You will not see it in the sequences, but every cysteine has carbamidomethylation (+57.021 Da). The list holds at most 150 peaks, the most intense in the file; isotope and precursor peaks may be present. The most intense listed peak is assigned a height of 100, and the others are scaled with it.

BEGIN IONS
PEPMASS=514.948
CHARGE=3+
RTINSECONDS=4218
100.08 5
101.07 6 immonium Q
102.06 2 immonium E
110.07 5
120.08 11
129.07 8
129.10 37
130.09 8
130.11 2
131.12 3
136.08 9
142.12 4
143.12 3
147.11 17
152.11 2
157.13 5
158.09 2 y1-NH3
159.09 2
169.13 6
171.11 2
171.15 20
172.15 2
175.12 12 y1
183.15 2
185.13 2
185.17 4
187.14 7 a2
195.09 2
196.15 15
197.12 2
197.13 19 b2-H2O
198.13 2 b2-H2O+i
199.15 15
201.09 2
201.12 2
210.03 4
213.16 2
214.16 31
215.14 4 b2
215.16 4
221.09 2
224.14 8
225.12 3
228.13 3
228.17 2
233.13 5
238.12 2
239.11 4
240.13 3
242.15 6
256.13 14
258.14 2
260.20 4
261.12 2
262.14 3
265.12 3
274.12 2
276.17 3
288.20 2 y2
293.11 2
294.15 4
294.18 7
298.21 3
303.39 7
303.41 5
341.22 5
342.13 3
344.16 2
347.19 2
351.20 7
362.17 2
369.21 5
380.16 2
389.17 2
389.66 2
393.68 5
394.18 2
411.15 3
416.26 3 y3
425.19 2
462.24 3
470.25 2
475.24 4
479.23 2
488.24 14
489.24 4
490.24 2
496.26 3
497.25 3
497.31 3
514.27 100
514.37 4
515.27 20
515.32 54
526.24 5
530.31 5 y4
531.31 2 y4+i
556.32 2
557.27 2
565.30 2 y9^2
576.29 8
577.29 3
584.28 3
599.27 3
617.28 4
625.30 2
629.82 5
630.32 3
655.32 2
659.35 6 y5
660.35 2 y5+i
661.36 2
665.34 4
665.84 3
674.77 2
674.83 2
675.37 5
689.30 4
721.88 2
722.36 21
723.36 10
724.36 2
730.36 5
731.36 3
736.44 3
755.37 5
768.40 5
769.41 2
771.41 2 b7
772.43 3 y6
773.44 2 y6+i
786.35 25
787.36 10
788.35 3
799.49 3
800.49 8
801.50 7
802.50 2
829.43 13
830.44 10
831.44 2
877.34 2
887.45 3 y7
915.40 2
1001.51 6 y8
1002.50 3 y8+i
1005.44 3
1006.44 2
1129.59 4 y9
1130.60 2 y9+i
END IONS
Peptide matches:
- LTAQKNDLENQLR [fairly high, 90%]
Modified residues: none; Formula: C64H111N21O23; Calculated mass: 1541.8162 Da; Matched intensity: 11%; Backbone bonds with an ion: 10 of 12; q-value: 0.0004; Neutral mass: 1541.822 Da; Stretches of unproven order: L1-T2, A3-Q4

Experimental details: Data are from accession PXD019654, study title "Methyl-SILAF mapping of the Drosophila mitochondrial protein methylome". The sample was prepared from Drosophila melanogaster. Protein digestion was performed with trypsin. Precursors were fragmented using HCD.